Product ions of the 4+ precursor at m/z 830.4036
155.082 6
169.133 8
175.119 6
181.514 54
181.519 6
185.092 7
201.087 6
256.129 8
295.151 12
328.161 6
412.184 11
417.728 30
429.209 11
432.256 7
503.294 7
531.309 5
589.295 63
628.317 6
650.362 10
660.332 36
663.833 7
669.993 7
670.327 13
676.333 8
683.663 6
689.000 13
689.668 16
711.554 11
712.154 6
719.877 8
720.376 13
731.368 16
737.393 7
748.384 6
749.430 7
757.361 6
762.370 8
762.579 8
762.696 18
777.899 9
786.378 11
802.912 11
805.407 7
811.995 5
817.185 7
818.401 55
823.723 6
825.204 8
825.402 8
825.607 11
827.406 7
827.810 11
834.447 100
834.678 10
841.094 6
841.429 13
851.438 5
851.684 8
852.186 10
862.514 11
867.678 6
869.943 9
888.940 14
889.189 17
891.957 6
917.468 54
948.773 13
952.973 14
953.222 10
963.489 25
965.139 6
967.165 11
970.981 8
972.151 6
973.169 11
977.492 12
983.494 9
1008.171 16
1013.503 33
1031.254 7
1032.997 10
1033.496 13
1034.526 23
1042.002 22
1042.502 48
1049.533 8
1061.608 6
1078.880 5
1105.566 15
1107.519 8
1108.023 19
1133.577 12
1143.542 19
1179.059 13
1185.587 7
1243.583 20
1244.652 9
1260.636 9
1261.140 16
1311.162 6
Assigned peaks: 834.447: y8+, 589.295: internal PSFASV, 1042.502: b24++ 13C, 417.728: y8++, 963.489: y9+, 1034.526: y10+, 1042.002: b24++, 1108.023: b25++ 13C, 1105.566: y11+, 1033.496: b24-NH3++, 720.376: b15++ 13C, 650.362: y6+, 1032.997: y23++, 719.877: b15++, 1107.519: b25++, 762.370: b26+++, 432.256: y4+, 805.407: b18++, 503.294: y5+, 737.393: y7+, 748.384: b16++, 175.119: y1+
Assignment: AVSETHPPGHGLAALGGGAGSNSGMAAEPSFASVAR
P(correct): 0.90
Lower-ranked matches: none
Modified residues: none
Molecular formula: C140H220N44O48S
Calculated mass: 3317.5847 Da
Mass error: +0.2 ppm
Bond coverage: 14 of 35
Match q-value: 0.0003
From protein: Uncharacterized protein (CHLRE_16g682850v5, A0A2K3CUY1)
Protein positions: 270-305
Protein's organism: Chlamydomonas reinhardtii
Order not shown by the fragments: A1-A13, A14-L15, A19-G24, S33-A35

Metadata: The sample is from Chlamydomonas reinhardtii. Experimental condition: strain: CC-4422 (dhc1b-3, mt+); genotype: dhc1b-3 temperature-sensitive dynein-2 heavy chain mutant; material: cilia; treatment: 34 °C for 10 hours, in situ DSSO cross-linking; medium: Tris-acetate-phosphate (TAP); extract: DSSO cross-linked peptides, size exclusion chromatography fraction; fraction: SEC B2. Cleaved with trypsin. For these measurements the instrument was Orbitrap Eclipse.